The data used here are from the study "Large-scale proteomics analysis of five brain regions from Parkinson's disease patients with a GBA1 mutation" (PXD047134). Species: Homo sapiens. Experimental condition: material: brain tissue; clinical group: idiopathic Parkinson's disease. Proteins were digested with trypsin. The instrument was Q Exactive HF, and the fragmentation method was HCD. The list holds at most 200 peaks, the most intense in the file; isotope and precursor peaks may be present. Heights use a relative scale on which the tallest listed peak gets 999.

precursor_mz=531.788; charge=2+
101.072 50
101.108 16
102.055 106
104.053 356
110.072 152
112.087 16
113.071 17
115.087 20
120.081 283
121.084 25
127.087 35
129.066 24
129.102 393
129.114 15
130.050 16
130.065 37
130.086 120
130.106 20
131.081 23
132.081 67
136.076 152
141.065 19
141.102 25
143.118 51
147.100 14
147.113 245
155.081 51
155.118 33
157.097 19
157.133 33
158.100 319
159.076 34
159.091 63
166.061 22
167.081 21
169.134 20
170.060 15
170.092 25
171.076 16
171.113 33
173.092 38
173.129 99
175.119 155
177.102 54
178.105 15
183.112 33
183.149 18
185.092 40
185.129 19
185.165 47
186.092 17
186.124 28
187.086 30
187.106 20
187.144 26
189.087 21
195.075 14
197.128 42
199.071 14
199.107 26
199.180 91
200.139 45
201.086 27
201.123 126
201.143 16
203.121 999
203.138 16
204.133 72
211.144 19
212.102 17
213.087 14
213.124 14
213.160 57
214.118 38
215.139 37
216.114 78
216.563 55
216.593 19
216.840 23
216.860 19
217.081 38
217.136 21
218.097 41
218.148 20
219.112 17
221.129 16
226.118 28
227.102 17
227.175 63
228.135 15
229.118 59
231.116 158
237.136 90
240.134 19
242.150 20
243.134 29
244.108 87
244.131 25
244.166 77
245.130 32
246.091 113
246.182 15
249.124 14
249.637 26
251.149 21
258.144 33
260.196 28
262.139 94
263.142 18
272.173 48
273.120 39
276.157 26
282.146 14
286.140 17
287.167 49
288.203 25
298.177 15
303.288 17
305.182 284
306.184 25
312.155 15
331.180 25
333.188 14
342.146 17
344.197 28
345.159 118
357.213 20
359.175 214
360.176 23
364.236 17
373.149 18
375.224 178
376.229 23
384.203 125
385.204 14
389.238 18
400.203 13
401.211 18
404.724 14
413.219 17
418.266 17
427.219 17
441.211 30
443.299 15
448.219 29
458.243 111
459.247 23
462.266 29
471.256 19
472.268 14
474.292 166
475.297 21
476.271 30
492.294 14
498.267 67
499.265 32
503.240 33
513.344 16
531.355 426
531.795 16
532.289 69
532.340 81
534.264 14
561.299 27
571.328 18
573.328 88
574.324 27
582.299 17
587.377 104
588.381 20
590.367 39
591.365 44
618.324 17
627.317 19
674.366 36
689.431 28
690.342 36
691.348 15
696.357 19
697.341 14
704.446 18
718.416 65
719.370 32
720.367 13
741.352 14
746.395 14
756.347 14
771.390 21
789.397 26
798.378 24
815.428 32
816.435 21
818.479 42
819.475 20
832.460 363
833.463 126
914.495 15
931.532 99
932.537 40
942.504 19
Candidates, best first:
1. KDLETSLEK (prob. 90%)
PTMs: none | Molecular formula: C45H79N11O18 | Calculated monoisotopic mass: 1061.5605 Da | Bond coverage: 6 of 8 | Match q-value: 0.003 | Protein match: Disintegrin and metalloproteinase domain-containing protein 12 (ADAM12, O43184) | Position in protein: 398-406 | Protein's organism: Homo sapiens | Residues whose order the peaks leave open: K1-D2, E4-T5
Peak labels:
* 129.10 = y(1)-H2O
* 147.11 = y(1)
* 130.09 = y(1)-NH3
* 102.06 = E immonium
* 258.14 = y(2)-H2O
* 476.27 = y(4)
* 226.12 = b(2)-H2O
* 276.16 = y(2)
* 244.13 = b(2)
* 357.21 = b(3)
* 389.24 = y(3)
* 227.10 = b(2)-NH3
* 101.11 = a(1)